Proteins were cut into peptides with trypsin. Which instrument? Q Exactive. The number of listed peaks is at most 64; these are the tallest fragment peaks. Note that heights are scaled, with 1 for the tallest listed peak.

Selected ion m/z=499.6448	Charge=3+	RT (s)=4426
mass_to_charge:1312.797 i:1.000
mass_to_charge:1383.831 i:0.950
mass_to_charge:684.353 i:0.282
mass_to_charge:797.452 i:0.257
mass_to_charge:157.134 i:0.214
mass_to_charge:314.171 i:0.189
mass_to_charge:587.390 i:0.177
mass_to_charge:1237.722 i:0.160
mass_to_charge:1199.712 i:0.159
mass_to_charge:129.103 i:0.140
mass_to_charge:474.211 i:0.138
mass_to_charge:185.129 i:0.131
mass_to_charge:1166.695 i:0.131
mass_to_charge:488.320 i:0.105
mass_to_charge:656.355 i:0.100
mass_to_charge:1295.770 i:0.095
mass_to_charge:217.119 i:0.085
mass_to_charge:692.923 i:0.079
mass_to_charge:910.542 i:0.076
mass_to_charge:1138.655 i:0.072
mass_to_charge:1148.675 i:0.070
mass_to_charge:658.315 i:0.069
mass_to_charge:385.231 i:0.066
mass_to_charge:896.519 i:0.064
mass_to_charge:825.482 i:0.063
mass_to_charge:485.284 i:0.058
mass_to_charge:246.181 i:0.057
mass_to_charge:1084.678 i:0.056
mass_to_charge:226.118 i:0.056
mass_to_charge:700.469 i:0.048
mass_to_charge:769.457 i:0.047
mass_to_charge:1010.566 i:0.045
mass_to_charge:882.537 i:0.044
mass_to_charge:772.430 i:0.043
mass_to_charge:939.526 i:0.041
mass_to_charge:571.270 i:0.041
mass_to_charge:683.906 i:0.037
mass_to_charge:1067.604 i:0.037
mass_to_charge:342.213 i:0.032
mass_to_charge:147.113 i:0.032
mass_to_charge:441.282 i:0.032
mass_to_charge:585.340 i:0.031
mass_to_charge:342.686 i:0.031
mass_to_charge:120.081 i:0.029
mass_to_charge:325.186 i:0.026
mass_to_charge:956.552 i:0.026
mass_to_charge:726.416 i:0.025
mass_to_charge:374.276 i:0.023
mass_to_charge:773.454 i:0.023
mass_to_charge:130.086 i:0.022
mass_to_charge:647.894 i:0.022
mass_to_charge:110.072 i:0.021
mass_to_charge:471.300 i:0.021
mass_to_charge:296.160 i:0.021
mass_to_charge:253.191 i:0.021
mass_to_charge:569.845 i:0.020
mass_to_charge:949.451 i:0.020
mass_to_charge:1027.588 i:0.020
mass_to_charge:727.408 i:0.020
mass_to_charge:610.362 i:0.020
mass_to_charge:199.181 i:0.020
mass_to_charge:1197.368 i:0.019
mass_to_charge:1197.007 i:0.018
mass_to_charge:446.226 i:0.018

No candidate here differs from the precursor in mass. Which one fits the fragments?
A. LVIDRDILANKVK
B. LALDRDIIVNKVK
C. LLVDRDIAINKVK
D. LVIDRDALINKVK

Answer: B, LALDRDIIVNKVK.

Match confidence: confident
Assigned peaks: y11 (1312.797); y12 (1383.831); b7 (797.452); a2 (157.134); y5 (587.390); y10 (1199.712); y1-H2O (129.103); b2 (185.129); y4 (488.320); y11-NH3 (1295.770); b8 (910.542); y2 (246.181); y9 (1084.678); y6 (700.469); a7 (769.457); a8 (882.537); y12-NH3^2+ (683.906); int(VNK) (342.213); y1 (147.113); int(VNKV) (441.282); b6^2+ (342.686); y3 (374.276); y1-NH3 (130.086); y11-H2O^2+ (647.894)